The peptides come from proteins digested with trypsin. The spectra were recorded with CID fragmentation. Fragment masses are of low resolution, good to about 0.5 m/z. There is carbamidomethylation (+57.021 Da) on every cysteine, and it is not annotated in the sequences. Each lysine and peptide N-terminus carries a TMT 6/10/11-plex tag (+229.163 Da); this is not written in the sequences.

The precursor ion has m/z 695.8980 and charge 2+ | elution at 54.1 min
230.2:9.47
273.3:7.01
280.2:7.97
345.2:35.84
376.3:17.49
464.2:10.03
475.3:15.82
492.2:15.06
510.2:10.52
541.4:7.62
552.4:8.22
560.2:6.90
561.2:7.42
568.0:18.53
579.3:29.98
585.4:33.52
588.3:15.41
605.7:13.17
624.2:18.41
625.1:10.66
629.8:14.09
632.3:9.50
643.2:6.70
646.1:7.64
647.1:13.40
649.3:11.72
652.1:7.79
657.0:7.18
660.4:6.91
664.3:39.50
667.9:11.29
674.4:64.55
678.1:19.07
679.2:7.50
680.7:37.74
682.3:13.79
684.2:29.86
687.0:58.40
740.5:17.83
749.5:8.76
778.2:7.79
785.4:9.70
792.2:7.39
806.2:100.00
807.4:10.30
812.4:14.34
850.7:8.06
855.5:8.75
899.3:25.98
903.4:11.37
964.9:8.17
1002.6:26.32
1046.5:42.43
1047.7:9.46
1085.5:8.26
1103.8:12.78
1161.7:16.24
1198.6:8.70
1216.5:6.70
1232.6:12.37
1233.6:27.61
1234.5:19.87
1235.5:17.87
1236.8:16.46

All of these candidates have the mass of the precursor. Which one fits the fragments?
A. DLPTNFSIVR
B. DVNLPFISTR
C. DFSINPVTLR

Choose C, DFSINPVTLR. How many b and y ions does each candidate match? 3 for A, 3 for B and 12 for C.

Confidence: 99%
Interpreted peaks: 585.4 = y5, 812.4 = y7, 1046.5 = y9, 345.2 = b1, 492.2 = b2, 579.3 = b3, 806.2 = b5, 903.4 = b6, 1002.6 = b7, 1216.5 = b9, 561.2 = b3-H2O, 674.4 = b4-H2O, 1085.5 = b8-H2O, 1198.6 = b9-H2O, 464.2 = a2, 664.3 = a4, 687.0 = parent-H2O(2+), 807.4 = b5 13C, 1047.7 = y9 13C